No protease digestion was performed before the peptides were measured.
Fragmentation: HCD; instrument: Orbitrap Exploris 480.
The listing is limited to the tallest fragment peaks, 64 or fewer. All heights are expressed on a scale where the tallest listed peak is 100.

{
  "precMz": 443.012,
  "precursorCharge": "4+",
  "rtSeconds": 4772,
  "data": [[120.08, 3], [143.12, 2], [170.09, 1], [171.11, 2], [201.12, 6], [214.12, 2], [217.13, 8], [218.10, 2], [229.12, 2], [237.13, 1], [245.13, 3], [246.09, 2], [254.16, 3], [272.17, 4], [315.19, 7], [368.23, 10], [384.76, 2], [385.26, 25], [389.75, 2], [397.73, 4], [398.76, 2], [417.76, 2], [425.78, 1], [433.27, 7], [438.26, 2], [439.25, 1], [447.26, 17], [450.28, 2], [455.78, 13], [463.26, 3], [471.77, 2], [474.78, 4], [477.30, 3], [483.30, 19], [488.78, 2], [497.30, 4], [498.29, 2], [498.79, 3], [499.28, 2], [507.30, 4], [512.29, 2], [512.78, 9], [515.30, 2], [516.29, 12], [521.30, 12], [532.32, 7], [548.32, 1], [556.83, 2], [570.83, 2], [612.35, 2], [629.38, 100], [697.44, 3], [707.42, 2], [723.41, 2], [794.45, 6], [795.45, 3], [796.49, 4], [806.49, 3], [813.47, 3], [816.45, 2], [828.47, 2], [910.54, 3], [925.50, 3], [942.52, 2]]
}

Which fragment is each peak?
385.26  y3
532.32  y4
629.38  y5
315.19  y5²⁺
229.12  b2
697.44  b6
796.49  b7
398.76  b7²⁺
910.54  b8
455.78  b8²⁺
521.30  b9²⁺
570.83  b10²⁺
368.23  y3-NH3
515.30  y4-NH3
612.35  y5-NH3
389.75  b7-H2O²⁺
447.26  b8-NH3²⁺
512.29  b9-H2O²⁺
512.78  b9-NH3²⁺
201.12  a2
143.12  int AV-CO
171.11  int AV
214.12  int VN
217.13  int PF-CO
218.10  int NM-CO
245.13  int PF
246.09  int NM
254.16  int PR
120.08  F immonium

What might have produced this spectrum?
DLRKLAVNMVPFPRL (99%)

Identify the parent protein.
Tubulin beta-3 chain (TUBB3, Q13509, Homo sapiens), residues 249 to 263 (not unique: other genes encoding it, 9).

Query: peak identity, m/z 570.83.
You are looking at b10²⁺ at m/z 570.83, which corresponds to the first 10 residues (DLRKLAVNMV), charge 2+.

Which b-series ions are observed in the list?
b2, b6, b7, b8, b9 and b10.